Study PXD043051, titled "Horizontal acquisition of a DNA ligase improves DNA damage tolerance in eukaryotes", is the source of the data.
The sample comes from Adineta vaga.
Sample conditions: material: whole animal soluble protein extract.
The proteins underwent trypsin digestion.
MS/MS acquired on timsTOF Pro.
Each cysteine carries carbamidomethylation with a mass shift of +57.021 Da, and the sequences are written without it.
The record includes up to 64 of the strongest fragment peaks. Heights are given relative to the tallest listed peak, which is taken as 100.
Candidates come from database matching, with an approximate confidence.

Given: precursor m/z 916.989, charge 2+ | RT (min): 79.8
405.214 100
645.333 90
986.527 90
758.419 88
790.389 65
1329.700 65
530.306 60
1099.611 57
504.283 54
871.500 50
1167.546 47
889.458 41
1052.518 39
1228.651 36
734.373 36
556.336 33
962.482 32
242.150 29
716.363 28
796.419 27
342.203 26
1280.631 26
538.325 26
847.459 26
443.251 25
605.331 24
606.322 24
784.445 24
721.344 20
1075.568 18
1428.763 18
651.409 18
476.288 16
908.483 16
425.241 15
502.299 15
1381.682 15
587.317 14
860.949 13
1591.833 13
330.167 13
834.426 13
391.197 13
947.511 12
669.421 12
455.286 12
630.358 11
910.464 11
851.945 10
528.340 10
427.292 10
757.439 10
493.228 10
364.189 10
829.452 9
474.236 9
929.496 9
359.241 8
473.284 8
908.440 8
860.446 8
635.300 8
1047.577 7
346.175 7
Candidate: IQYVTELDLVEGNAIR, probability 0.99
Modified residues: none
Molecular formula: C81H133N21O27
Theoretical neutral mass: 1831.9680 Da
Intensity explained: 64%
Bonds covered: 12 of 15
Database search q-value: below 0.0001
Fragment assignments: b(2) = 242.15, internal-VTE = 330.17, internal-LDL = 342.20, internal-YVT-H2O = 346.18, y(3) = 359.24, internal-YVT = 364.19, internal-QYV = 391.20, b(3) = 405.21, internal-VTEL = 443.25, y(4) = 473.28, a(4) = 476.29, internal-YVTE = 493.23, b(4) = 504.28, y(5) = 530.31, b(5)-H2O = 587.32, b(5) = 605.33, y(11)-NH3++ = 606.32, b(6)-H2O = 716.36, b(6) = 734.37, y(7) = 758.42, y(14)++ = 796.42, b(7)-H2O = 829.45, b(7) = 847.46, y(15)-NH3++ = 851.95, y(15)++ = 860.45, y(15)++ isotope = 860.95, y(8) = 871.50, parent-NH3++ = 908.48, b(8) = 962.48, y(9) = 986.53, a(9) = 1047.58, b(9) = 1075.57, y(10) = 1099.61, y(11) = 1228.65, y(12) = 1329.70, y(13) = 1428.76, y(14) = 1591.83